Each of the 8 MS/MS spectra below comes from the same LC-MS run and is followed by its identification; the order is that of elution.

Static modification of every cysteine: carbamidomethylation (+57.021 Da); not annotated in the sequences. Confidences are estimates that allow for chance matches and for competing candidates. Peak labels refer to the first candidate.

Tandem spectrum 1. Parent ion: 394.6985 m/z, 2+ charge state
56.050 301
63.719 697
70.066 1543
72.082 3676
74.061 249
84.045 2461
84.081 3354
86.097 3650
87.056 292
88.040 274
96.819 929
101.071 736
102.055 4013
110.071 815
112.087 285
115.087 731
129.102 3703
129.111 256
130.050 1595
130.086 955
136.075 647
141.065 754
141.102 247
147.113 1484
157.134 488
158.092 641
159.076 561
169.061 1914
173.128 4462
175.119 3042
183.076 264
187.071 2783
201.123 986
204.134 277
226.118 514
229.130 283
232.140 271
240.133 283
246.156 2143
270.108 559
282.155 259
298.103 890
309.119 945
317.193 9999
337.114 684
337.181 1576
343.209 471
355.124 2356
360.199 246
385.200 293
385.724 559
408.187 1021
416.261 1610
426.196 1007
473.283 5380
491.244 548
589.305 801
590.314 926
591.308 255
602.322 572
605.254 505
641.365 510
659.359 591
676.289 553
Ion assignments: y1 175.119 | y2 246.156 | y3 317.193 | y4 416.261 | y5 473.283 | y6 602.322 | b2 187.071 | y1-NH3 158.092 | y2-NH3 229.130 | b2-H2O 169.061 | b3-H2O 298.103 | b4-H2O 355.124 | a1 102.055 | a2 159.076 | V immonium 72.082 | E-H2O immonium 84.045 | R-NH3 immonium 112.087
Putative peptide: EGEGVAAR
Posterior probability: 99%
Close rivals: none in contention
Elemental formula: C31H53N11O13

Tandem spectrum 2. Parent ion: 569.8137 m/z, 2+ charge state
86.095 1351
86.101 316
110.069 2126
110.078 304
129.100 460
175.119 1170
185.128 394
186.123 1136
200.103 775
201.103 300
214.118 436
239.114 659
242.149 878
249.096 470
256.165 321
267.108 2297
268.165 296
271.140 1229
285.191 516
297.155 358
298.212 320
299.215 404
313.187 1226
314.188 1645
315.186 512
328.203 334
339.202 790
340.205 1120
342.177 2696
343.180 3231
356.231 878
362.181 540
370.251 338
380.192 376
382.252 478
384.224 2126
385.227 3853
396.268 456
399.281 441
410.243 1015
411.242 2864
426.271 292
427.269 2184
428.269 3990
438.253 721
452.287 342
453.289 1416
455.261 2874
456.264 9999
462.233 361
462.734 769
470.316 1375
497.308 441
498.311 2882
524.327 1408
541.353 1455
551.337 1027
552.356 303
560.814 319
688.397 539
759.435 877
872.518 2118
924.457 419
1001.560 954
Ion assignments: y1 175.119 | y6 688.397 | y7 759.435 | y8 872.518 | y9 1001.560 | b2 267.108 | b3 380.192 | b2-H2O 249.096 | b3-H2O 362.181 | a2 239.114 | precursor-H2O^2+ 560.814 | L/I immonium 86.095 | H immonium 110.069
Putative peptide: HELATVVVDR
Posterior probability: 99%
Close rivals: none in contention
Elemental formula: C49H83N15O16

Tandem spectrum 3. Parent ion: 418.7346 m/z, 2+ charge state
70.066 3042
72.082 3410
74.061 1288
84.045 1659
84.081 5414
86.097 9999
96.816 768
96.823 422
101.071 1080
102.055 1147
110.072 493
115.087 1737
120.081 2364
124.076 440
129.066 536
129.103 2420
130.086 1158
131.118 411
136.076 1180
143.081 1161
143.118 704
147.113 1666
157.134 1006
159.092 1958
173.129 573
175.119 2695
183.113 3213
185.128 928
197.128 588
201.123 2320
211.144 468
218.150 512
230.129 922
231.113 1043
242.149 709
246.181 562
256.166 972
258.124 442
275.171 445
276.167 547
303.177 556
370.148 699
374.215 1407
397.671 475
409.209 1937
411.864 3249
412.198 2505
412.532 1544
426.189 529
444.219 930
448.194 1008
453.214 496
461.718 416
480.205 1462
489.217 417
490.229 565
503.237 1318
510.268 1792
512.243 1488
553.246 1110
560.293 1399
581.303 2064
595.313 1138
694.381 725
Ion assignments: y1 175.119 | y2 276.167 | y4 510.268 | y5 581.303 | y6 694.381 | b2 143.081 | b3 256.166 | y7-H2O^2+ 374.215 | a2 115.087 | T immonium 74.061 | L/I immonium 86.097 | F immonium 120.081
Putative peptide: AALASFTR
Posterior probability: 99%
Close rivals: none in contention
Elemental formula: C37H61N11O11

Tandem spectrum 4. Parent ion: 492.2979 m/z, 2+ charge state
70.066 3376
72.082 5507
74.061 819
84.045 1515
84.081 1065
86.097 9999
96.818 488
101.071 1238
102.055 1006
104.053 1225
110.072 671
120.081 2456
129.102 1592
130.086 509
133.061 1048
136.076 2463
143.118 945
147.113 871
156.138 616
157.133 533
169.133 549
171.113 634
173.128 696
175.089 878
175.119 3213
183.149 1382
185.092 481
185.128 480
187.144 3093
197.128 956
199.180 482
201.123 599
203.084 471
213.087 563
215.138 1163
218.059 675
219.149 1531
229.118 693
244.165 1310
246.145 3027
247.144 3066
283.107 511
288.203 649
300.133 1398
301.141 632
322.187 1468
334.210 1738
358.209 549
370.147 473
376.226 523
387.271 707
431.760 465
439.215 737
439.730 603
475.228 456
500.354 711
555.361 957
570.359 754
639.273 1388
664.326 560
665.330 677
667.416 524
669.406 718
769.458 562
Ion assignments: y1 147.113 | y2 244.165 | y3 358.209 | y7 769.458 | b2 215.138 | y1-H2O 129.102 | y1-NH3 130.086 | b2-H2O 197.128 | a1 74.061 | a2 187.144 | P immonium 70.066 | V immonium 72.082 | Q-NH3 immonium 84.045 | K-NH3 immonium 84.081 | L/I immonium 86.097 | Q immonium 101.071
Putative peptide: TIQVALNPK
Posterior probability: 99%
Close rivals: none in contention
Elemental formula: C44H78N12O13

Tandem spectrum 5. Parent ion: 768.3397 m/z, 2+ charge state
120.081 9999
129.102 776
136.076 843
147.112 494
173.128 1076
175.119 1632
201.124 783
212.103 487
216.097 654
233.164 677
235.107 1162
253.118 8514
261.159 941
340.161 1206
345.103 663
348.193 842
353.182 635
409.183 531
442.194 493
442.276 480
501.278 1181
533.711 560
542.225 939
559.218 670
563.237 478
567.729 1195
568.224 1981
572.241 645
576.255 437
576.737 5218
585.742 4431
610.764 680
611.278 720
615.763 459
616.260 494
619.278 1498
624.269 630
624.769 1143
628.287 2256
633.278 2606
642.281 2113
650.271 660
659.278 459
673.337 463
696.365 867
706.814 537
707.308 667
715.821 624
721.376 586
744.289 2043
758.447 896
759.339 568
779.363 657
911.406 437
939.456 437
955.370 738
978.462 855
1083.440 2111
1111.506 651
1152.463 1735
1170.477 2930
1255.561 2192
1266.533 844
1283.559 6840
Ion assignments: y2 253.118 | b4 345.103 | b7 744.289 | b10 1083.440 | b10^2+ 542.225 | b11 1170.477 | b11^2+ 585.742 | b12 1283.559 | b12^2+ 642.281 | b13^2+ 715.821 | y2-H2O 235.107 | y3-H2O 348.193 | b10-NH3^2+ 533.711 | b11-H2O 1152.463 | b11-H2O^2+ 576.737 | b12-NH3 1266.533 | b12-H2O^2+ 633.278 | b13-H2O^2+ 706.814 | b13-NH3^2+ 707.308 | a12 1255.561 | precursor-H2O^2+ 759.339 | int(SI-CO) 173.128 | int(SI) 201.124 | int(PN) 212.103 | int(QS) 216.097 | int(IF-CO) 233.164 | int(IF) 261.159 | int(PNQ) 340.161 | F immonium 120.081
Putative peptide: GDGDQDRPNQSIFS
Posterior probability: 99%
Close rivals: none in contention
Elemental formula: C62H94N20O26

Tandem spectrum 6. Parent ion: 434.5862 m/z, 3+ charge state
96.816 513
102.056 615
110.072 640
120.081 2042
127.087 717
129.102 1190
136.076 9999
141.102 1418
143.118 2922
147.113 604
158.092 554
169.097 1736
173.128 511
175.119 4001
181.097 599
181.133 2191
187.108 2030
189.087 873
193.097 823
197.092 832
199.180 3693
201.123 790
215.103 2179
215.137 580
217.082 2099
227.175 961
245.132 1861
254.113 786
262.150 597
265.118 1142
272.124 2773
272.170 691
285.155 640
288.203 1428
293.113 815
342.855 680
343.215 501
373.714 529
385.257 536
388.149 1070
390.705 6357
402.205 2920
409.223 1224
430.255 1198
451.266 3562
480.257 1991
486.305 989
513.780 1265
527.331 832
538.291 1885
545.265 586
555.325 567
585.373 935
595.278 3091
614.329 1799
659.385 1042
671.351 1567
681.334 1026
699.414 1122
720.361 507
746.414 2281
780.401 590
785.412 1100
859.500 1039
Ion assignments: y1 175.119 | y6 659.385 | y7 746.414 | y7^2+ 373.714 | y8 859.500 | y8^2+ 430.255 | y10^2+ 538.291 | b2 227.175 | y1-NH3 158.092 | y4-H2O 527.331 | a2 199.180 | E immonium 102.056
Putative peptide: LLSELSGGELKR
Posterior probability: 90%
Close rivals: none in contention
Elemental formula: C56H100N16O19

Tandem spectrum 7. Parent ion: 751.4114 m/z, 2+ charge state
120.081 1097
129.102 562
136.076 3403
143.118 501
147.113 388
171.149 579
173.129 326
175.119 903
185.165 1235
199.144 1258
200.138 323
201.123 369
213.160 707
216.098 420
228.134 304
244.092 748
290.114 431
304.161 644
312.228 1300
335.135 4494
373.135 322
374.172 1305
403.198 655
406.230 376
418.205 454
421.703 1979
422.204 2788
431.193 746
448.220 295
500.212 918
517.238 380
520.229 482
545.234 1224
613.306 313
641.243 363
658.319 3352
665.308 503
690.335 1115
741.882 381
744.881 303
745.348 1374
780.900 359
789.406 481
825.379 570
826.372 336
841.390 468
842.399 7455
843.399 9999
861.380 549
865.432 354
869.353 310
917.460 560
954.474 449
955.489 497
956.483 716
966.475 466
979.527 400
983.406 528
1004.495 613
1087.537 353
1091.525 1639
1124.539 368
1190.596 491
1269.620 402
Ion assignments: y1 175.119 | y4 520.229 | y6 690.335 | y7 789.406 | y9 917.460 | y10 1004.495 | y11 1091.525 | y12 1190.596 | b2 199.144 | b3 312.228 | a2 171.149 | int(SGA) 216.098 | int(GAV) 228.134
Putative peptide: VVLVSSGAVGLGCQR
Posterior probability: 99%
Close rivals: none in contention
Elemental formula: C63H112N20O20S

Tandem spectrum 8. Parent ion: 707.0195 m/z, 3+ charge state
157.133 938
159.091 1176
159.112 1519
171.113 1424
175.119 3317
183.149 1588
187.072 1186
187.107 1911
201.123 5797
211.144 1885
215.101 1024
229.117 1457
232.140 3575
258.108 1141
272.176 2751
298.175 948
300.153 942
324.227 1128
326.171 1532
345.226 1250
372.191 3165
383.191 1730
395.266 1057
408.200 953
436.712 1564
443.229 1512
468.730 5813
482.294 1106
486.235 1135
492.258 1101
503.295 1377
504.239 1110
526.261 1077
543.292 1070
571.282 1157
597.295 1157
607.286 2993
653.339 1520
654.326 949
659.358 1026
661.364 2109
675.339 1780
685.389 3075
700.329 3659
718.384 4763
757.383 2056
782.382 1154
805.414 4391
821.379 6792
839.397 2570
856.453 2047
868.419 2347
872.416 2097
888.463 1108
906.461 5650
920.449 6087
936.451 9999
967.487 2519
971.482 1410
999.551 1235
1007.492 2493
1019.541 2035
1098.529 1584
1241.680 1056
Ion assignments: y1 175.119 | y3 345.226 | y4 492.258 | y5 607.286 | y7 821.379 | y8 920.449 | b2 229.117 | b3 326.171 | y7-CH4SO 757.383 | y8-CH4SO 856.453 | a2 201.123 | a3 298.175 | int(IPI) 324.227 | int(PIIA) 395.266 | int(PIIAS) 482.294
Putative peptide: DIPIIASAM[+15.9949]DGVVDVDM[+15.9949]AVR
Posterior probability: 90%
Close rivals: none in contention
Elemental formula: C89H151N23O32S2

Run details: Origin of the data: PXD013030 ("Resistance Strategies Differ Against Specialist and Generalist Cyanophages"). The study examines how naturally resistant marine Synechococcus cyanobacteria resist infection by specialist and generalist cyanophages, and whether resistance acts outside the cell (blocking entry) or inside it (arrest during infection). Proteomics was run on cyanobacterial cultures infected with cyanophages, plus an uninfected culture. Sample conditions: organism: Synechococcus; treatment: uninfected. The peptides result from digestion with trypsin. Measured on Q Exactive (HCD).